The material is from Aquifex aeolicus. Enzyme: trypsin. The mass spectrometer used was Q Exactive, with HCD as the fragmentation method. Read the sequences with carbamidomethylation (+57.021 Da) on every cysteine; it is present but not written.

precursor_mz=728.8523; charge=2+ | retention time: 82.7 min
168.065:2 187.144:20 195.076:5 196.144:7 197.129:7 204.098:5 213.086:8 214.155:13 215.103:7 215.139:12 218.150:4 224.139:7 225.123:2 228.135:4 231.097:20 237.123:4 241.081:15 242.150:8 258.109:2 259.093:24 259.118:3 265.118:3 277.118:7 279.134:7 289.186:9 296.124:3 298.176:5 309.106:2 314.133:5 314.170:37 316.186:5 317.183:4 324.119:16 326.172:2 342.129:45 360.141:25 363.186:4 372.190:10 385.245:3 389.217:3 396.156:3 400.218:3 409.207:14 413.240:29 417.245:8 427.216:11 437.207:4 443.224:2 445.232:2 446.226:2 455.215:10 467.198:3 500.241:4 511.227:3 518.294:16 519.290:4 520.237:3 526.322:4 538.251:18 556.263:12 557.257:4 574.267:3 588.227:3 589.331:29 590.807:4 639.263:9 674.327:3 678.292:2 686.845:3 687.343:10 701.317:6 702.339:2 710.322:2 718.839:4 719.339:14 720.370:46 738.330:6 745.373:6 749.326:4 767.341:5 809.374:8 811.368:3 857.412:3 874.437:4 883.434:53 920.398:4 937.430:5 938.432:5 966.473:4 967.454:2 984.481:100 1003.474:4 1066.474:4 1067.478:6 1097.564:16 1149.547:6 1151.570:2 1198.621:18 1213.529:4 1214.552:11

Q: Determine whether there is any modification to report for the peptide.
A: None.

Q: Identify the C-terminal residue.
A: Lysine, K.

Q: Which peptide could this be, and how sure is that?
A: EETITYMATQAAK
Chance of being right: 99%

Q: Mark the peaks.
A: {"984.481": "y9", "883.434": "y8", "720.370": "y7", "342.129": "b3-H2O", "589.331": "y6", "360.141": "b3", "259.093": "b2", "231.097": "a2", "187.144": "internal TI-CO", "1198.621": "y11", "1097.564": "y10", "518.294": "y5", "241.081": "b2-H2O", "215.139": "internal TI", "556.263": "b5-H2O", "372.190": "internal ATQA", "455.215": "b4-H2O", "289.186": "y3", "417.245": "y4", "197.129": "internal TI-H2O", "298.176": "internal TIT-H2O", "316.186": "internal TIT", "237.123": "internal TY-CO", "590.807": "y11-H2O 2+", "966.473": "y9-H2O", "218.150": "y2", "574.267": "b5", "400.218": "y4-NH3", "467.198": "internal TYMA", "265.118": "internal TY", "396.156": "internal TYM", "967.454": "y9-NH3", "445.232": "internal ETIT"}

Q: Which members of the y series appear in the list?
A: y2, y3, y4, y5, y6, y7, y8, y9, y10 and y11.

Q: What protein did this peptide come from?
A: Beta-ketoacyl-[acyl-carrier-protein] synthase III (fabH, O67185), residues 47 to 59.

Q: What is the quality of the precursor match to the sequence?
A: The calculated value is m/z 728.8530, and the resulting error is -1.0 ppm.